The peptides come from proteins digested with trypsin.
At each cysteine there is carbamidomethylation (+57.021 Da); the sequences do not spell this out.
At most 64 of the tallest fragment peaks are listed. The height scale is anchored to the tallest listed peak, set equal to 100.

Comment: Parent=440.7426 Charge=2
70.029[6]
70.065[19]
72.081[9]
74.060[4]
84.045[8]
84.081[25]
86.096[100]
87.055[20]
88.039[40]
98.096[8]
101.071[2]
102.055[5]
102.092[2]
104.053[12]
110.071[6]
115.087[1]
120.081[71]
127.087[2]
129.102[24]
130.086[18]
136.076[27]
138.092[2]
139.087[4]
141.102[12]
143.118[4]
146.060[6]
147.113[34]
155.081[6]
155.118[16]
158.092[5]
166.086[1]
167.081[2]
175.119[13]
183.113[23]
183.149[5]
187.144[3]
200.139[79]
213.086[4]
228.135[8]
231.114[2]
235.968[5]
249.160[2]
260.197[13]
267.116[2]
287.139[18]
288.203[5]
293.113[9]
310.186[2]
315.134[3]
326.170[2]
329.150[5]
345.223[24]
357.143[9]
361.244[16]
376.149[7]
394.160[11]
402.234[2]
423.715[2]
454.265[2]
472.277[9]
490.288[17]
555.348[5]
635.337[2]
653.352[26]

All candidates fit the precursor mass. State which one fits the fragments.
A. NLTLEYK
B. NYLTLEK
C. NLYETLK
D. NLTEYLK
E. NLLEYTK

C, which is NLYETLK.

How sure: almost certain, 98%
Marked peaks:
  147.113 y1+
  260.197 y2+
  361.244 y3+
  490.288 y4+
  653.352 y5+
  228.135 b2+
  129.102 y1-H2O+
  130.086 y1-NH3+
  472.277 y4-H2O+
  635.337 y5-H2O+
  87.055 a1+
  200.139 a2+
  293.113 int(YE)
  376.149 int(YET-H2O)
  394.160 int(YET)
  74.060 imm T
  84.045 imm E-H2O
  84.081 imm K-NH3
  86.096 imm L/I
  102.055 imm E
  136.076 imm Y